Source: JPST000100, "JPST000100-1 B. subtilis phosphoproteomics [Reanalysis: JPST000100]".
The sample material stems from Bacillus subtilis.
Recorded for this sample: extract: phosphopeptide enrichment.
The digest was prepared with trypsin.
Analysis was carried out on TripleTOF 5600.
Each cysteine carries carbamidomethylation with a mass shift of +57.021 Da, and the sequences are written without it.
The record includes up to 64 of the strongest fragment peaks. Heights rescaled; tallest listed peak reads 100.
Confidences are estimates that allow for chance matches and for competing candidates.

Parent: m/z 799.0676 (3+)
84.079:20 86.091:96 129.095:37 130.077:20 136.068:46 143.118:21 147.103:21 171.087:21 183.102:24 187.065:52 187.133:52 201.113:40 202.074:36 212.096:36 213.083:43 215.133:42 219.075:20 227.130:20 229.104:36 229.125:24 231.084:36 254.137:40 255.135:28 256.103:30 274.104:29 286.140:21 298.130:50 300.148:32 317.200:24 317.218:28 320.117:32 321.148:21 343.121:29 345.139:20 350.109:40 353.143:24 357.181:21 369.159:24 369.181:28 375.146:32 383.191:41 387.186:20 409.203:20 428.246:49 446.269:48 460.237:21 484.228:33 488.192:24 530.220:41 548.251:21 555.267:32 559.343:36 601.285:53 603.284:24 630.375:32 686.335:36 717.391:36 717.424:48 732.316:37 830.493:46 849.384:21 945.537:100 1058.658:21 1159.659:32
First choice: ADLTMAM(+15.99)VNSGETIDLSAIEGIK
Est. probability: 80%
Not ruled out: ADLTM(+15.99)AMVNSGETIDLSAIEGIK (confidence 10%)
The peaks do not settle the modification site.
Annotation under the best match:
* 317.218 = y3
* 446.269 = y4
* 559.343 = y5
* 630.375 = y6
* 717.424 = y7
* 830.493 = y8
* 945.537 = y9
* 1159.659 = y11
* 603.284 = b6
* 849.384 = b8
* 428.246 = y4-H2O
* 383.191 = b4-H2O
* 732.316 = b7-H2O
* 274.104 = internal SGE
* 387.186 = internal DLSA